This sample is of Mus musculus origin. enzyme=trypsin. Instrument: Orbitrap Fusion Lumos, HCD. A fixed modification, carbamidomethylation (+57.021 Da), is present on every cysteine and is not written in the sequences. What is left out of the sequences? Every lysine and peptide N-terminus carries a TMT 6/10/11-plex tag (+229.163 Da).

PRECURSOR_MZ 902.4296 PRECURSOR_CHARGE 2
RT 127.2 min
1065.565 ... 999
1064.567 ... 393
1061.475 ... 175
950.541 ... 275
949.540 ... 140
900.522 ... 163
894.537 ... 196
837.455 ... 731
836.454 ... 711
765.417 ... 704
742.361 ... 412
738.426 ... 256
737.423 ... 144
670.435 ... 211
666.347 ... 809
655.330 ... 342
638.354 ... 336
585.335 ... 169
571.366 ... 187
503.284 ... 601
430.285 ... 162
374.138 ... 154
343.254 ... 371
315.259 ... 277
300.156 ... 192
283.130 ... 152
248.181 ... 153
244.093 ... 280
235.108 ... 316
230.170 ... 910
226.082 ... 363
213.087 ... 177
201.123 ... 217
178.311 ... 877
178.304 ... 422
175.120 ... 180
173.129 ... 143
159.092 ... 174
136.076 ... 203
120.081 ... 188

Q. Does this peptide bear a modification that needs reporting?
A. None to report.

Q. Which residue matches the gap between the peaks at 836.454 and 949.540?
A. Gap 113.086: leucine or isoleucine (L/I), residue mass 113.084.

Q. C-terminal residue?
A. That is alanine (A).

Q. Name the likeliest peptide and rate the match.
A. LCYVALDFENEMA
Conf.: 0.99

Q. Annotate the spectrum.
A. whole tag at 230.170, b3 at 666.347, b5 isotope at 837.455, b5 at 836.454, b4 at 765.417, b2 at 503.284, b7 at 1064.567, b1 at 343.254, a3 at 638.354, a1 at 315.259, immonium Y at 136.076, internal ALD at 300.156, immonium F at 120.081, a4 at 737.423, b6 at 949.540